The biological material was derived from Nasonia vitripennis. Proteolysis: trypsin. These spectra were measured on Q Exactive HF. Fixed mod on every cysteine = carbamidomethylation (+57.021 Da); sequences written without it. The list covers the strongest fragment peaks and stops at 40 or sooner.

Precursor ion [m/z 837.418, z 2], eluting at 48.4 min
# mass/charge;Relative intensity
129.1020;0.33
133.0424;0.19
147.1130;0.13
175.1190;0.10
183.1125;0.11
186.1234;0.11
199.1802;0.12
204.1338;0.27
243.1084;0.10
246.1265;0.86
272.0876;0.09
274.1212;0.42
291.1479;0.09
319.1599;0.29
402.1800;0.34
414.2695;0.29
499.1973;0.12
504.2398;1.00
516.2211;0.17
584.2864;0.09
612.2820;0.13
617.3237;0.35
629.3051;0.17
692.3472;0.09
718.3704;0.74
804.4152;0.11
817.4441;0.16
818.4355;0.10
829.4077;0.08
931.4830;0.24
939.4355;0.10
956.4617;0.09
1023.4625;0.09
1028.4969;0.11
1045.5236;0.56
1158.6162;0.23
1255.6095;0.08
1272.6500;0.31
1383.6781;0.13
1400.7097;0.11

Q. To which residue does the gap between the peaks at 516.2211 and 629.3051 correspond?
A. It works out to 113.0840, which fits leucine or isoleucine (L/I) (residue mass 113.0841).

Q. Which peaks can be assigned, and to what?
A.
504.2398	y5
246.1265	a2
718.3704	y7
1045.5236	y10
274.1212	b2
617.3237	y6
402.1800	b3
129.1020	y1-H2O
1272.6500	y12
319.1599	y3
204.1338	y2
931.4830	y9
1158.6162	y11
133.0424	a1
629.3051	b5
516.2211	b4
817.4441	y8
612.2820	b5-NH3
1383.6781	y13-NH3
147.1130	y1
499.1973	b4-NH3
1400.7097	y13
186.1234	y2-H2O
1028.4969	y10-NH3
939.4355	b8-NH3
243.1084	internal-QN
692.3472	y13-NH3++
956.4617	b8

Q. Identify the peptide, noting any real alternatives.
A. CLQNLNNVTIGQDGK
Assignment confidence: 99%
Other contenders: n/a

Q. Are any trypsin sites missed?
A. No.

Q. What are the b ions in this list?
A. b2, b3, b4, b5 and b8.